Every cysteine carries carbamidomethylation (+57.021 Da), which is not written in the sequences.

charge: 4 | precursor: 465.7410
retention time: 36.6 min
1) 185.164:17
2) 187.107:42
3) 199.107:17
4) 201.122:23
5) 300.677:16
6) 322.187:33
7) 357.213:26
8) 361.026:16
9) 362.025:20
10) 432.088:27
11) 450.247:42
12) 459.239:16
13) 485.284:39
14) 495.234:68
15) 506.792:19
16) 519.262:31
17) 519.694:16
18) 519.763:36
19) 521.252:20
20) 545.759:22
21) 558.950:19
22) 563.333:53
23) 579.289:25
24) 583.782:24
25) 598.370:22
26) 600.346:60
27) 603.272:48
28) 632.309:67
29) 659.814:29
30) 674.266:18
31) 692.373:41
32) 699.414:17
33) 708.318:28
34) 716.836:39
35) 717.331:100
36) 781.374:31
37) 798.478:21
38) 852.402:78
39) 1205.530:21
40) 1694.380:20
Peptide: SVLKDINTHCLEQFR (confidence 99%)
Calculated mass: 1858.9360 Da | Error: -0.6 ppm | Intensity explained: 34% | Bonds covered: 9 of 14 | From protein: NADH-ubiquinone oxidoreductase (CTHT_0010950, G0S0R3) | Residues: 82-96 | Organism: Chaetomium thermophilum | Precursor neutral mass: 1858.935 Da | Residues the ladder does not order: S1-V2, L3-K4, D5-N7, F14-R15
Annotated peaks: {"187.11": "b2", "322.19": "y2", "357.21": "LKD internal", "450.25": "y3", "495.23": "y7++", "545.76": "y8++", "579.29": "y4", "692.37": "y5", "708.32": "y11-NH3++", "716.84": "y11++", "852.40": "y6"}

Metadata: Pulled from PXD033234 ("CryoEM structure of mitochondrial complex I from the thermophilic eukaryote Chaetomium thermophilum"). Sample source (organism): Thermochaetoides thermophila. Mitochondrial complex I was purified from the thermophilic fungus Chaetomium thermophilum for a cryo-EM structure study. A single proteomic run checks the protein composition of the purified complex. Sample details: material: purified mitochondrial complex I. Digestion protease: trypsin. Instrument: Orbitrap Fusion Lumos; fragmentation: HCD.